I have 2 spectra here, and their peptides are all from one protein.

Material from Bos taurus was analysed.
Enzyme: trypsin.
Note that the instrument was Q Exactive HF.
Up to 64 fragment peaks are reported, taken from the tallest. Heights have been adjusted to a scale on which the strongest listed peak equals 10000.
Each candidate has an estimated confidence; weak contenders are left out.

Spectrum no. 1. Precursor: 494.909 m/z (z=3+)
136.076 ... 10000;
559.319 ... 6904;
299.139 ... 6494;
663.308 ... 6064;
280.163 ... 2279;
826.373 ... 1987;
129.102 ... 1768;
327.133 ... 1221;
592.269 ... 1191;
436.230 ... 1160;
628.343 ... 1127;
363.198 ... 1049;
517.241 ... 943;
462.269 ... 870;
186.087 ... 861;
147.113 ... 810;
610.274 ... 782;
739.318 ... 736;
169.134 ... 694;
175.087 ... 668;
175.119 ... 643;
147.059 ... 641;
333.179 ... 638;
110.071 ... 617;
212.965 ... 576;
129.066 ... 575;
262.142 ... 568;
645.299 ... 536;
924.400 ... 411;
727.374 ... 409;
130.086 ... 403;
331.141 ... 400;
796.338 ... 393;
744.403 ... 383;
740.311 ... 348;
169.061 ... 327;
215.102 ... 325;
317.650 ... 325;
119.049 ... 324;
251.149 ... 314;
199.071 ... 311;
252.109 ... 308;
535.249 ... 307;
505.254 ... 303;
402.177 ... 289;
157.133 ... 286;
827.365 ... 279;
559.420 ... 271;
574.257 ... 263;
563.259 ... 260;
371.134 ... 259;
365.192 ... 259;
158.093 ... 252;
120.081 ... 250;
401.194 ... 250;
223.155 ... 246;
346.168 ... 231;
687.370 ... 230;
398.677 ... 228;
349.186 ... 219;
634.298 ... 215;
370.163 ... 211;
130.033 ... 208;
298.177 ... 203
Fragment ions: y1 +R (175.119), y3 +TS (363.198), y4 +V (462.269), y5 +P (559.319), y5++ (280.163), y6 +Q (687.370), y7 +G (744.403), b3 +GHG (252.109), b4 +L (365.192), b5 +A (436.230), b6 +C[+71.0371] (610.274), b7 +E (739.318), b7++ (370.163), b8 +G (796.338), b8++ (398.677), b9 +Q (924.400), y1-NH3 (158.093), y3-NH3 (346.168), y7-NH3 (727.374), b6-H2O (592.269), internal PVT (298.177), Imm-H (110.071)
Peptide candidates:
#1 GHGLAC[+71.0371]EGQPVTSR | 99%

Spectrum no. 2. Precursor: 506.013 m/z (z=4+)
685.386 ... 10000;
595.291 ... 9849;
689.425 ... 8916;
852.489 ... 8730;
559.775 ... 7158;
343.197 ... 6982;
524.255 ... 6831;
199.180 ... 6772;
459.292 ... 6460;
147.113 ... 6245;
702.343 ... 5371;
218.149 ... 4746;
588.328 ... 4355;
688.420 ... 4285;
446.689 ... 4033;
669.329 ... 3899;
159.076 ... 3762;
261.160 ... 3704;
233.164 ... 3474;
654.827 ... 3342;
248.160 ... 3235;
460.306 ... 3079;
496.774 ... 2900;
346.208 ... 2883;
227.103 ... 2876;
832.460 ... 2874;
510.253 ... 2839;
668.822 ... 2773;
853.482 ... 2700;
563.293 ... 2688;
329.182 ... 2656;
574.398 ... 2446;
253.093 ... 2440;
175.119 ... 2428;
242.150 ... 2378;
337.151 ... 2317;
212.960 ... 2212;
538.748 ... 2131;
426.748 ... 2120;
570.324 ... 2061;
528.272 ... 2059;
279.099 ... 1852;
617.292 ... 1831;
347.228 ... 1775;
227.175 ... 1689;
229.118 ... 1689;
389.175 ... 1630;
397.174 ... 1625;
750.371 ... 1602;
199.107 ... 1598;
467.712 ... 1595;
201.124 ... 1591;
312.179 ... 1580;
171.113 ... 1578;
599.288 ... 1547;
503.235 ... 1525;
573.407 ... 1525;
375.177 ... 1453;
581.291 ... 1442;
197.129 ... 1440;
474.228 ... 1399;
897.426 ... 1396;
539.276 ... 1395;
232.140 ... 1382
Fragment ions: y1 +K (147.113), y2 +A (218.149), y3 +Q (346.208), y4 +L (459.292), y6 +PE (685.386), y6++ (343.197), y7 +F (832.460), b2 +LI (227.175), b9++ (524.255), b10++ +A (559.775), b11++ +A (595.291), b12++ +F (668.822), y2-NH3 (201.124), y3-NH3 (329.182), y5-H2O (570.324), a2 (199.180), internal PE-CO (199.107), internal PE (227.103), internal ID (229.118), internal LQ (242.150), internal DH (253.093), b12++ 13C (669.329)
Peptide candidates:
#1 LIDHM[+15.9949]VQGHAAFPELQAK | 99%

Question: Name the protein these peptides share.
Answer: FGGY carbohydrate kinase domain-containing protein (FGGY, A0AAA9TQQ4).

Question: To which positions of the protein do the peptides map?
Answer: GHGLACEGQPVTSR (274-287), LIDHMVQGHAAFPELQAK (336-353).

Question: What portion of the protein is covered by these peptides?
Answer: Together they cover 32 out of 583 residues (5%).